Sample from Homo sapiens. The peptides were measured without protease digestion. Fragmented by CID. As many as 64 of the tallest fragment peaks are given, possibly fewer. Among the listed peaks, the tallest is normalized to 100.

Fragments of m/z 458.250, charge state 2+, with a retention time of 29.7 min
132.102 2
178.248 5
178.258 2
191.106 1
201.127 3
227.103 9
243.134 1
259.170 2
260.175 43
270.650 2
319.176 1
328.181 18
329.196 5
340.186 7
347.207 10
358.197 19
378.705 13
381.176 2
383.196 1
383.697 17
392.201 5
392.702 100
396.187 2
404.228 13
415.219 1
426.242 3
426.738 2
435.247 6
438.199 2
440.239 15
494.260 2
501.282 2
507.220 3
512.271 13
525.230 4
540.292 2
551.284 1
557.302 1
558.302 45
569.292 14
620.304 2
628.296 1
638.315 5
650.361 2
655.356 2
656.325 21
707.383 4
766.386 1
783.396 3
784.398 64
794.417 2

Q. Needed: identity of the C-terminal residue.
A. That is proline (P).

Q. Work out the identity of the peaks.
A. 358.20: y3; 415.22: y4; 512.27: y5; 569.29: y6; 347.21: b3; 404.23: b4; 501.28: b5; 558.30: b6; 227.10: y2-H2O; 340.19: y3-H2O; 494.26: y5-H2O; 551.28: y6-H2O; 329.20: b3-H2O; 540.29: b6-H2O; 270.65: b6-H2O²⁺; 783.40: b8-NH3; 392.20: b8-NH3²⁺

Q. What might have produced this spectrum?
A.
#1 KAFGPGLEP (high, 90%)

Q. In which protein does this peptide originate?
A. Filamin-C (FLNC, Q14315), residues 671 to 679.

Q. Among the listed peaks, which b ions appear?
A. b3, b4, b5 and b6.

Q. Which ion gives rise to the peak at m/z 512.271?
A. The peak at m/z 512.271 is the ion y5, which here means the last 5 residues (PGLEP), charge 1+.